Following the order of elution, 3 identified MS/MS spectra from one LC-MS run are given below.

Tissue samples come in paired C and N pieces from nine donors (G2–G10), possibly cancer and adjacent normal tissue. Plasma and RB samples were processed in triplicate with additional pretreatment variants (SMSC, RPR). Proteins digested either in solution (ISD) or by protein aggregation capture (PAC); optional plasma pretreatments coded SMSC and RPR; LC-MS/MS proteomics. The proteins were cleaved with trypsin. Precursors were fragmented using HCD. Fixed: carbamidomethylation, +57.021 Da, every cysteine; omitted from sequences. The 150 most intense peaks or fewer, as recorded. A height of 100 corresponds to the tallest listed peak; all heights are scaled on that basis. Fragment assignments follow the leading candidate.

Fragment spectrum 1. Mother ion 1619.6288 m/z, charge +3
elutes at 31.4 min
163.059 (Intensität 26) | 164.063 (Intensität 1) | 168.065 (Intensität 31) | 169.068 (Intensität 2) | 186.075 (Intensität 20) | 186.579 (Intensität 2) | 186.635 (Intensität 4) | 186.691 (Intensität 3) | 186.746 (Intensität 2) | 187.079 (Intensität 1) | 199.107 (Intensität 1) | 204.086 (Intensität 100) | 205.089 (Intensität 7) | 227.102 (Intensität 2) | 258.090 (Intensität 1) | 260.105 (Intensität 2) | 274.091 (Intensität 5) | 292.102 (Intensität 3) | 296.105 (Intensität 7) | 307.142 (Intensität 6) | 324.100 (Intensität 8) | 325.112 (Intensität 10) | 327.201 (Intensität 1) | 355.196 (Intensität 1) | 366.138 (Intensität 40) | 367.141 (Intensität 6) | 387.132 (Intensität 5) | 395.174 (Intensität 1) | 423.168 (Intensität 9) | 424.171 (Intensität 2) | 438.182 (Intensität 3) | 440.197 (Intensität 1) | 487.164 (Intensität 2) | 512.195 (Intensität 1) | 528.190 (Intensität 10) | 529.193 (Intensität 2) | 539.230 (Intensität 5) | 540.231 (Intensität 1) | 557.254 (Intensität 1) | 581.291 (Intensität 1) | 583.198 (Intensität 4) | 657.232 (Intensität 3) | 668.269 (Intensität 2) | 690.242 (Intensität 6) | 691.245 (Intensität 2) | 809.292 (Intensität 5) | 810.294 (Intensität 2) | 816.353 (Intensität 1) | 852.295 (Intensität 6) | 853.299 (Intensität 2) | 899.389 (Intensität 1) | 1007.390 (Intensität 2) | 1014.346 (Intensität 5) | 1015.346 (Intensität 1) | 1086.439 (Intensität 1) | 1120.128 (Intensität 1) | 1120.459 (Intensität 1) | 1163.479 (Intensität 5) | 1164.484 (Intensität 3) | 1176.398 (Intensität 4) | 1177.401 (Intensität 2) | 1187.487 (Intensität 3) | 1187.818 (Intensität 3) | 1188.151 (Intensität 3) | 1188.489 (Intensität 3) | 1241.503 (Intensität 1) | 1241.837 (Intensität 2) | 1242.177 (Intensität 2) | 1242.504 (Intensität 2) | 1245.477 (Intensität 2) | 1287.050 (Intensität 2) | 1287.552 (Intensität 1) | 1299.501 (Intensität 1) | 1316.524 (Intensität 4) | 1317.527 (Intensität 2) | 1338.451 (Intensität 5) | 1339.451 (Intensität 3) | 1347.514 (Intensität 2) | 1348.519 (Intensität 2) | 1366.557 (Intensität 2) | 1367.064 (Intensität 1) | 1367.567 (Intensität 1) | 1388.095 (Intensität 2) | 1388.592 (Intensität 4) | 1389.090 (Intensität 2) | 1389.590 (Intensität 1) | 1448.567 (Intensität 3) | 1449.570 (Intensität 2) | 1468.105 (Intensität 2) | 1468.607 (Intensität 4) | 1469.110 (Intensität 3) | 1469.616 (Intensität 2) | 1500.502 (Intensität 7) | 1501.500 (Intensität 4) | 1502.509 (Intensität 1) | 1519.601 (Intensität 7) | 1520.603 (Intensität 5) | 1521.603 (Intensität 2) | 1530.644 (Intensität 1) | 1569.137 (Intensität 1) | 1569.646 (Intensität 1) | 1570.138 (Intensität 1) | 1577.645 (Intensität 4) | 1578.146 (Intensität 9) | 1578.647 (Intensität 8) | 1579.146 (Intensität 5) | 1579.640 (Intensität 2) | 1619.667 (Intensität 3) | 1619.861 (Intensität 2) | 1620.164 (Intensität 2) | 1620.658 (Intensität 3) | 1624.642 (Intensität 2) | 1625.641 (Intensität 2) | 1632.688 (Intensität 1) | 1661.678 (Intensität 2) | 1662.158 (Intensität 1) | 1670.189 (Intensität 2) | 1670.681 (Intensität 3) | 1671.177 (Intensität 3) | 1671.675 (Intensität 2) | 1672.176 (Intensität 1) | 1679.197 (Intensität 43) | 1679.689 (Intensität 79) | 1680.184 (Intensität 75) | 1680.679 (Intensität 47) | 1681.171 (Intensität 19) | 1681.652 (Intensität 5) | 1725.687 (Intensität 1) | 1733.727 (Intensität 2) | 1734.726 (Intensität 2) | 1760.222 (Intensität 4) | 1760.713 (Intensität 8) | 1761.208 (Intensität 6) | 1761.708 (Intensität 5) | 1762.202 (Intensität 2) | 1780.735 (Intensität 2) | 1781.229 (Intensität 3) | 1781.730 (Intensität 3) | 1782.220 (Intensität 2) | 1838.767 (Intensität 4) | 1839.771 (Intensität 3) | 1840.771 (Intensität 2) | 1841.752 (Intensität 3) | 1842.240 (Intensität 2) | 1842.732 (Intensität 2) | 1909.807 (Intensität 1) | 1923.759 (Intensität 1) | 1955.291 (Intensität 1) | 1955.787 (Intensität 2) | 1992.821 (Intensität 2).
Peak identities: 307.14 y2, 438.18 y3, 539.23 y4, 668.27 y5, 1245.48 y10, 1316.52 y11, 1530.64 y13, 1366.56 y24++, 324.10 b2, 423.17 b3, 583.20 b4, 809.29 b6, 1007.39 b8, 1163.48 b10, 1624.64 b14, 1725.69 b15, 1838.77 b16, 1909.81 b17, 1299.50 y11-NH3, 1992.82 b18-H2O, 296.11 a2, 395.17 a3, 168.07 ox HexNAc-2H2O, 186.08 ox HexNAc-H2O, 204.09 ox HexNAc, 366.14 ox HexHexNAc, 528.19 ox Hex2HexNAc, 1187.49 Y2+++, 1241.50 Y3+++, 1577.65 Y0++, 1679.20 Y1++, 1780.74 Y2++, 199.11 int(PT), 227.10 int(PE), 258.09 int(CP), 260.11 int(VC), 355.20 int(PTGV), 387.13 int(CPE), 557.25 int(PTGVSD), 581.29 int(PEPTGV), 169.07 ox HexNAc-2H2O isotope, 205.09 ox HexNAc isotope, 367.14 ox HexHexNAc isotope, 424.17 b3 isotope, 529.19 ox Hex2HexNAc isotope, 540.23 y4 isotope, 810.29 b6 isotope, 1164.48 b10 isotope, 1187.82 Y2+++ isotope, 1188.15 Y2+++ 2nd isotope, 1188.49 Y2+++ 3rd isotope, 1241.84 Y3+++ isotope, 1242.18 Y3+++ 2nd isotope, 1242.50 Y3+++ 3rd isotope, 1317.53 y11 isotope, 1367.06 y24++ isotope, 1367.57 y24++ 2nd isotope, 1578.15 Y0++ isotope, 1578.65 Y0++ 2nd isotope, 1579.15 Y0++ 3rd isotope, 1625.64 b14 isotope, 1679.69 Y1++ isotope, 1680.18 Y1++ 2nd isotope, 1680.68 Y1++ 3rd isotope, 1781.23 Y2++ isotope, 1781.73 Y2++ 2nd isotope, 1782.22 Y2++ 3rd isotope, 1839.77 b16 isotope, 1840.77 b16 2nd isotope
Matches:
  CYVCPEPTGVSDCVTIATCTTNETMCK, glycosylated (about 1703 Da of glycan, composition uncertain) 0.90

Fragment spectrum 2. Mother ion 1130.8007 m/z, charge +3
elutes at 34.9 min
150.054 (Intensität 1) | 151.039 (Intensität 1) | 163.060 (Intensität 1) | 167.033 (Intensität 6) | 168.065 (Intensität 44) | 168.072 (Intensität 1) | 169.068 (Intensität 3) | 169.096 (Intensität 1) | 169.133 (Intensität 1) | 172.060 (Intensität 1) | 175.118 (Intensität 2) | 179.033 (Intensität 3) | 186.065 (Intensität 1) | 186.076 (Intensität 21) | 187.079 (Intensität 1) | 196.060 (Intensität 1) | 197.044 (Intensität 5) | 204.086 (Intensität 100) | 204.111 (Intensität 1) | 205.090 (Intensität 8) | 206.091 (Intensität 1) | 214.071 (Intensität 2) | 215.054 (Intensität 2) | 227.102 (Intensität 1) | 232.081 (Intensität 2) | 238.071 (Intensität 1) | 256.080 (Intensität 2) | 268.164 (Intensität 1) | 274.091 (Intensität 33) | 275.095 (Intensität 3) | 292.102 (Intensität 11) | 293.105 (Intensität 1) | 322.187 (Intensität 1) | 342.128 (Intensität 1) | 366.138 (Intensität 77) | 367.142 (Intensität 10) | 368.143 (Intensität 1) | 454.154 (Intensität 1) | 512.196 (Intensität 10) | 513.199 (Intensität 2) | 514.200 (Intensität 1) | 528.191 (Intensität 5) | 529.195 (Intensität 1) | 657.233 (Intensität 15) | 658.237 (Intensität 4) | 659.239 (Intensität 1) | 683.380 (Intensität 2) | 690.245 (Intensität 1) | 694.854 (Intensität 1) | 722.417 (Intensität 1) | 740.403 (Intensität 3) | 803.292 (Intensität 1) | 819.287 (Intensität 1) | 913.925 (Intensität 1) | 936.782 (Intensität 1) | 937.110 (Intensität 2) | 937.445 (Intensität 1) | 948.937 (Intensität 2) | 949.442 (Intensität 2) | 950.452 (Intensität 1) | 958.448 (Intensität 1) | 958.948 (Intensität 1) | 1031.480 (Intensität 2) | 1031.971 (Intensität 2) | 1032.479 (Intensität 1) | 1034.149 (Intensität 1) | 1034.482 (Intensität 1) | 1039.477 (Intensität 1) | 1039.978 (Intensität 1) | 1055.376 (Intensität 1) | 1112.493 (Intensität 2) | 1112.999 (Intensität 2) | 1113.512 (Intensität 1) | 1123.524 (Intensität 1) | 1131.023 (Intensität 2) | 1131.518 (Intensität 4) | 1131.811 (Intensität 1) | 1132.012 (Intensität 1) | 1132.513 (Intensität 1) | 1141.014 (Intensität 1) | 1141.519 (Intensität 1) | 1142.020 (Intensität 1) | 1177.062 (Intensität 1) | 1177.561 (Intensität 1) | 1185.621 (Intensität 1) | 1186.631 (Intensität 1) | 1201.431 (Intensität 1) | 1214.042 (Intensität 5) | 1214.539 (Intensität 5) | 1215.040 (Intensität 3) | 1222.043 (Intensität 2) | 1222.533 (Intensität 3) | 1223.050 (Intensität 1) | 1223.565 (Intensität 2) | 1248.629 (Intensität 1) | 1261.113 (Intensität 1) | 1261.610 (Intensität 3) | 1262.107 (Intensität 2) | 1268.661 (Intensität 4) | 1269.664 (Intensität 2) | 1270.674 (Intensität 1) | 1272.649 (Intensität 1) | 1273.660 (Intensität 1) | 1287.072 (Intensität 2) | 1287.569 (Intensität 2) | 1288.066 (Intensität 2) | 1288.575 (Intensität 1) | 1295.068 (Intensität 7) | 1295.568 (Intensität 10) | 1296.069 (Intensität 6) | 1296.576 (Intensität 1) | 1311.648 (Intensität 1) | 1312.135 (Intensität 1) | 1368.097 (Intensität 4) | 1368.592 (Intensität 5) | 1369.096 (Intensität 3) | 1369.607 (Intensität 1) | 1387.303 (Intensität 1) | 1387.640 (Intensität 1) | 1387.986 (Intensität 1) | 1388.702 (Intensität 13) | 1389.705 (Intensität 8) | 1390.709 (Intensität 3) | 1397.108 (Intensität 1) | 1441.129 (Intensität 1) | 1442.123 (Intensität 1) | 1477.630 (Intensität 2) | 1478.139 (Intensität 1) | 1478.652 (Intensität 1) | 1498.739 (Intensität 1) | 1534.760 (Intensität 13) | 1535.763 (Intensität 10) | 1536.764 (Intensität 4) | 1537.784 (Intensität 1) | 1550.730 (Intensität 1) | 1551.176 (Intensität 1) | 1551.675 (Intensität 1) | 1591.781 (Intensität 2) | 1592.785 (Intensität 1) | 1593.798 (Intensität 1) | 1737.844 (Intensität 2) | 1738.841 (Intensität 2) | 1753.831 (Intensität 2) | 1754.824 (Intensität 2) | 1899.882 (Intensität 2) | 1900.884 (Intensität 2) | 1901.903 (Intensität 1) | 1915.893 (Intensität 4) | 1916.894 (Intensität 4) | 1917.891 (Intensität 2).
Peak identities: 175.12 y1, 722.42 y6, 168.07 ox HexNAc-2H2O, 186.08 ox HexNAc-H2O, 204.09 ox HexNAc, 274.09 ox NeuAc-H2O, 292.10 ox NeuAc, 366.14 ox HexHexNAc, 528.19 ox Hex2HexNAc, 657.23 ox HexHexNAcNeuAc, 1039.48 Y5++, 1185.62 Y0, 1388.70 Y1, 1591.78 Y2, 1753.83 Y3, 1915.89 Y4, 169.07 ox HexNAc-2H2O isotope, 187.08 ox HexNAc-H2O isotope, 205.09 ox HexNAc isotope, 206.09 ox HexNAc 2nd isotope, 275.10 ox NeuAc-H2O isotope, 293.11 ox NeuAc isotope, 367.14 ox HexHexNAc isotope, 368.14 ox HexHexNAc 2nd isotope, 529.20 ox Hex2HexNAc isotope, 658.24 ox HexHexNAcNeuAc isotope, 659.24 ox HexHexNAcNeuAc 2nd isotope, 1039.98 Y5++ isotope, 1186.63 Y0 isotope, 1389.71 Y1 isotope, 1390.71 Y1 2nd isotope, 1592.79 Y2 isotope, 1593.80 Y2 2nd isotope, 1754.82 Y3 isotope, 1916.89 Y4 isotope, 1917.89 Y4 2nd isotope
Matches:
  SYNVTSVLFR, glycosylated (about 2205 Da of glycan, composition uncertain) 0.90

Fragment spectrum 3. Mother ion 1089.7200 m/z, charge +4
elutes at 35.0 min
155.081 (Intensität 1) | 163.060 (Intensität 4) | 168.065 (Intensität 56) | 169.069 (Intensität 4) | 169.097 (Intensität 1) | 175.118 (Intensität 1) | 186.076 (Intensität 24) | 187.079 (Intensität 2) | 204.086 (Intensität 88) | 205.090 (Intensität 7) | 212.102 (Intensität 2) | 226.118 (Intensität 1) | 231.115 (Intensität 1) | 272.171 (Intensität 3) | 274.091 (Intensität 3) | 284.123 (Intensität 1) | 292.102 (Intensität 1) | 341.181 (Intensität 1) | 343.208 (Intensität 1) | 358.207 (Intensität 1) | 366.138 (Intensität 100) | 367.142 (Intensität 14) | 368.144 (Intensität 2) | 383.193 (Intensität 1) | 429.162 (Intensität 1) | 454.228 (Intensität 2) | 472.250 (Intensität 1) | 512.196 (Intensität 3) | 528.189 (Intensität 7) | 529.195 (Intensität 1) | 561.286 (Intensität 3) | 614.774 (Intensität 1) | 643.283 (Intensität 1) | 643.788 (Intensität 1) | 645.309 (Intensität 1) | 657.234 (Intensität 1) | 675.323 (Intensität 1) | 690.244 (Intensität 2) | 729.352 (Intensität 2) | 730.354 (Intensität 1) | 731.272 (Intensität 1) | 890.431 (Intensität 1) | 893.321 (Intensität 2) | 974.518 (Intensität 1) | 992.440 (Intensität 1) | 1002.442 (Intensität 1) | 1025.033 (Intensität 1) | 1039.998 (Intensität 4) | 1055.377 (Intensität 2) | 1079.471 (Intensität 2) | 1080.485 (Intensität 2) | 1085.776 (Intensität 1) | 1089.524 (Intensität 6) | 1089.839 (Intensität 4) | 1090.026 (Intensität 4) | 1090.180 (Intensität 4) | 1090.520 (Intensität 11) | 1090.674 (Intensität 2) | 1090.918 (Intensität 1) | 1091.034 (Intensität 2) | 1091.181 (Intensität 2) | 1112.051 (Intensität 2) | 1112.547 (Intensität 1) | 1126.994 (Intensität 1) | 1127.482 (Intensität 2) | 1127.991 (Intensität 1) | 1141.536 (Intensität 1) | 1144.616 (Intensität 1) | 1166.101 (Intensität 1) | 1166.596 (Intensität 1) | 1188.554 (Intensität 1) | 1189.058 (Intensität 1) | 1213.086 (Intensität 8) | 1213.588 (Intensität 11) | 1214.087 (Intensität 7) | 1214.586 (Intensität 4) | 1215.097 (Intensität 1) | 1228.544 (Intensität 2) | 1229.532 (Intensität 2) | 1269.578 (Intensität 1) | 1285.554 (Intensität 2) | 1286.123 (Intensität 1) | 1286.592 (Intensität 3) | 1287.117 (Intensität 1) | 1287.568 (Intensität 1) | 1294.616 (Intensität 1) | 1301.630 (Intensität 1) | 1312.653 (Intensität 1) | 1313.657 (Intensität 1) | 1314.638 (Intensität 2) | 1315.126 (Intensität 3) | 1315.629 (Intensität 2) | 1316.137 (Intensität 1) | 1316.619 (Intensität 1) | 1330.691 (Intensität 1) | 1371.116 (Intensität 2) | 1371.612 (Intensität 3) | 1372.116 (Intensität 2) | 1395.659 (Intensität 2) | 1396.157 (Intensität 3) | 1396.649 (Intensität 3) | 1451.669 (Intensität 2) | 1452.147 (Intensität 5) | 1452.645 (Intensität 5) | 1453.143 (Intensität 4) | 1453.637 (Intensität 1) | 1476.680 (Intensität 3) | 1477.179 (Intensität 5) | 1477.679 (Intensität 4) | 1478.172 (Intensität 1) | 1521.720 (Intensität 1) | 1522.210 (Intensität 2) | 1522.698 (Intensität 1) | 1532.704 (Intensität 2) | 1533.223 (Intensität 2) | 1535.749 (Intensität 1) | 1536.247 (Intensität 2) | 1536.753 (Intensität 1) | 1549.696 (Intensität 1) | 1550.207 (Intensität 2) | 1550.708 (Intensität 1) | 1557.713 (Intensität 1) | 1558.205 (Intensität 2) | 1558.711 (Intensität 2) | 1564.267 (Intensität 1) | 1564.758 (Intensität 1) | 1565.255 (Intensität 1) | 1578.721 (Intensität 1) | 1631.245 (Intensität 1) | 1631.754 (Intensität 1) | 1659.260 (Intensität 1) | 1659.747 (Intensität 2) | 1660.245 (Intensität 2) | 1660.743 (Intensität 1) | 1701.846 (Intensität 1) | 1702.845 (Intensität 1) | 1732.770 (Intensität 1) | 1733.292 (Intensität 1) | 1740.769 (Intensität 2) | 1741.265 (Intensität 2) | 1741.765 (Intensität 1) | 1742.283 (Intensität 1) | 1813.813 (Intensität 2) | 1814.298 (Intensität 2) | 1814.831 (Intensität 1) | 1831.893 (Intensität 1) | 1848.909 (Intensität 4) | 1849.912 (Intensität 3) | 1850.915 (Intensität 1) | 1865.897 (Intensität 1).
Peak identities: 358.21 y3, 472.25 y4, 231.12 b2, 1451.67 b14, 341.18 y3-NH3, 168.07 ox HexNAc-2H2O, 186.08 ox HexNAc-H2O, 204.09 ox HexNAc, 366.14 ox HexHexNAc, 512.20 ox HexHexNAcFuc, 528.19 ox Hex2HexNAc, 1213.09 Y1++, 1314.64 Y2++, 1395.66 Y3++, 1476.68 Y4++, 1557.71 Y5++, 212.10 int(NP), 169.07 ox HexNAc-2H2O isotope, 187.08 ox HexNAc-H2O isotope, 205.09 ox HexNAc isotope, 367.14 ox HexHexNAc isotope, 368.14 ox HexHexNAc 2nd isotope, 529.20 ox Hex2HexNAc isotope, 1213.59 Y1++ isotope, 1214.09 Y1++ 2nd isotope, 1214.59 Y1++ 3rd isotope, 1396.16 Y3++ isotope, 1396.65 Y3++ 2nd isotope, 1477.18 Y4++ isotope, 1477.68 Y4++ 2nd isotope, 1478.17 Y4++ 3rd isotope, 1558.21 Y5++ isotope, 1558.71 Y5++ 2nd isotope
Matches:
  VMYTTQGGGEAWGISVLNPNK with an N-glycan of about 2134 Da, composition not settled 0.90